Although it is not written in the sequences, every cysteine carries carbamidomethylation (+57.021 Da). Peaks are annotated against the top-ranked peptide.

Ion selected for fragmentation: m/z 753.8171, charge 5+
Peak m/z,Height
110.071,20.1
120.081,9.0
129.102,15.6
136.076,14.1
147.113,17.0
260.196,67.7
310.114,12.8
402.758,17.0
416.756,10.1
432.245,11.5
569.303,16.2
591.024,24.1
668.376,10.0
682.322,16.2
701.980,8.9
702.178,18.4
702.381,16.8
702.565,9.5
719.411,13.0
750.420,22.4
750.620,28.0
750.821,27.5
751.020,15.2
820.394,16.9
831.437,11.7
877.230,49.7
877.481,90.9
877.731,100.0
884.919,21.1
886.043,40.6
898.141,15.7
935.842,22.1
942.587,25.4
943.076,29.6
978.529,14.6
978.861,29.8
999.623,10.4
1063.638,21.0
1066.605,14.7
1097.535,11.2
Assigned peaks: 110.07 is imm H, 120.08 is imm F, 129.10 is y1-H2O+, 136.08 is imm Y, 147.11 is y1+, 260.20 is y2+, 310.11 is int HGD, 416.76 is b7++, 432.25 is y4+, 569.30 is y5+, 591.02 is b15+++, 668.38 is y6+, 682.32 is y11++, 719.41 is b6+, 820.39 is y13++, 831.44 is y7+, 884.92 is y14++, 886.04 is b15++, 898.14 is y22+++, 935.84 is y23+++, 978.53 is y24+++, 978.86 is y24+++ M+1, 1063.64 is b18++, 1097.54 is y9+
Proposed peptide: FSRKTVLQLSLRILDILEYIHEHEYVHGDIK
P(correct): 0.99
Theoretical neutral mass: 3764.0414 Da; Precursor mass error: +2.1 ppm; Intensity explained: 49%; Backbone bonds with an ion: 15 of 30; From protein: Serine/threonine-protein kinase VRK1 (VRK1, Q99986); Location: 149-179; Measured neutral mass: 3764.049 Da; Residues whose order the peaks leave open: F1-V6, S10-D15, Y19-I20, H21-E22, H23-E24, G28-D29

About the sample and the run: Taxonomy: Homo sapiens. Cleaved with trypsin. How were the ions fragmented? By HCD.